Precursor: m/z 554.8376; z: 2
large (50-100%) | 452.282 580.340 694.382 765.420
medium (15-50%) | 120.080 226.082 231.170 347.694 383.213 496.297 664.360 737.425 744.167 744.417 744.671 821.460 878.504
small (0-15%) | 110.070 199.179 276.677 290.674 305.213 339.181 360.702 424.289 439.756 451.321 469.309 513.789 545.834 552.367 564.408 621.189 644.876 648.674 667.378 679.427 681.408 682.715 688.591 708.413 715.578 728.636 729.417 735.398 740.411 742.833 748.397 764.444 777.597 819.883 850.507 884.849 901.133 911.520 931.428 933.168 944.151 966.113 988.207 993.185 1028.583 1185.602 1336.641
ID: (+304.21)-FQNALLV
Assignment confidence: 0.70
Lower-ranked matches: (+304.21)-FQNALIV 0.25
Precursor neutral mass: 1107.661 Da
Assigned peaks, taking the likeliest candidate:
* 120.080 = imm. F
* 231.170 = y2
* 305.213 = tag ion
* 424.289 = a1
* 452.282 = b1
* 545.834 = prec-H2O^2
* 580.340 = b2
* 694.382 = b3
* 737.425 = a4
* 748.397 = b4-NH3
* 765.420 = b4
* 850.507 = a5
* 878.504 = b5

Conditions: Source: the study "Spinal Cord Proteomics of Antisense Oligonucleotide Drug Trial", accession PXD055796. Species sampled: Homo sapiens. Experimental condition: run type: fraction series; material: spinal cord tissue; extract: high-pH reversed-phase peptide fraction; fraction: 06. The peptides result from digestion with trypsin. Instrument and fragmentation method: Orbitrap Astral, HCD.